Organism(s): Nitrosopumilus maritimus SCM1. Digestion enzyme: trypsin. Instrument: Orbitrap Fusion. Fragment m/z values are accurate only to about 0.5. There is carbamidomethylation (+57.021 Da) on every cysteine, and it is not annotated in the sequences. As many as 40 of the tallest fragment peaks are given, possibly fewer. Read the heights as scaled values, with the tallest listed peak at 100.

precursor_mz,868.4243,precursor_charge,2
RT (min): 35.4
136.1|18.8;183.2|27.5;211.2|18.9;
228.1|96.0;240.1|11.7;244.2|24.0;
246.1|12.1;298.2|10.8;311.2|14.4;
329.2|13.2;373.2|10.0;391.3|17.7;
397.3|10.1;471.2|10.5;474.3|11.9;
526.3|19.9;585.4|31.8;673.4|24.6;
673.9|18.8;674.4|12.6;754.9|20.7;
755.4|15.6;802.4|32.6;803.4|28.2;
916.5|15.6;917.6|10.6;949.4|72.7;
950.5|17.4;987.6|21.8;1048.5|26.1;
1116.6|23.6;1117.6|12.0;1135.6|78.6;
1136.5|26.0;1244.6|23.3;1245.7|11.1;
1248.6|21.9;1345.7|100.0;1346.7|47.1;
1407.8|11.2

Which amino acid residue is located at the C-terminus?
Lysine, i.e. K.

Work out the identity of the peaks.
244.2 (y(2) +PK); 585.4 (y(5) +PDE); 802.4 (y(7) +GC); 949.4 (y(8) +F); 1048.5 (y(9) +V); 1135.6 (y(10) +S); 1345.7 (y(12) +PI); 673.4 (y(12)++); 754.9 (y(13)++ +Y); 228.1 (b(2) +LN); 391.3 (b(3) +Y); 211.2 (b(2)-NH3); 916.5 (b(8)-H2O); 373.2 (y(3) or b(3)-H2O); 471.2 (b(4)-NH3 or y(4)-NH3); 1248.6 (y(11) or b(11)); 136.1 (immonium Y); 917.6 (b(8)-H2O isotope); 950.5 (y(8) isotope); 1136.5 (y(10) isotope); 1346.7 (y(12) isotope)

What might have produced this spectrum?
LNYPISVFGCPDEPK [near certain, 99%]

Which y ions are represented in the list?
y2, y5, y7, y8, y9, y10, y12 and y13.

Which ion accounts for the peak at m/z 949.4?
For m/z 949.4, the assignment is y(8): the last 8 residues (FGCPDEPK), charge 1+.

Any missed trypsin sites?
No missed cleavages.